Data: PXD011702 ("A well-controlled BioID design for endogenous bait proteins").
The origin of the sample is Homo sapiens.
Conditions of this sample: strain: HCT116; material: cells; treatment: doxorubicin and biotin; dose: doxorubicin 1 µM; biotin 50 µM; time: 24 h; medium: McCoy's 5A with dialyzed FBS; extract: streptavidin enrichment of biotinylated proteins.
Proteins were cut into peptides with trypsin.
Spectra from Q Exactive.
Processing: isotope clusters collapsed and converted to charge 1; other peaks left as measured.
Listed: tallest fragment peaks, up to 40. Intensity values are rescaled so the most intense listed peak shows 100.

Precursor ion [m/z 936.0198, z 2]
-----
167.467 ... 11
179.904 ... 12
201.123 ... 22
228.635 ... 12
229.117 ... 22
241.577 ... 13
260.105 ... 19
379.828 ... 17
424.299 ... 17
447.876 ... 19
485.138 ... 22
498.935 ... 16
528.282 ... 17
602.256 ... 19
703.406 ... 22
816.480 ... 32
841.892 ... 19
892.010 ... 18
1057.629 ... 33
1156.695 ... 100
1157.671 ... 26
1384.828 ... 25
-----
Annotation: 703.406 -> y6 | 816.480 -> y7 +L | 1057.629 -> y9 +QI | 1156.695 -> y10 +V | 229.117 -> b2 +DI | 602.256 -> b5 +MQN | 201.123 -> a2 | 260.105 -> int. MQ
Proposed sequence: DIMQNIVQILESVQLK (90%)
PTMs: none
Precursor error: +0.9 ppm
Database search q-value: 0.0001
Protein: Myb/SANT-like DNA-binding domain-containing protein 2 (MSANTD2, Q6P1R3)
Neutral mass: 1870.025 Da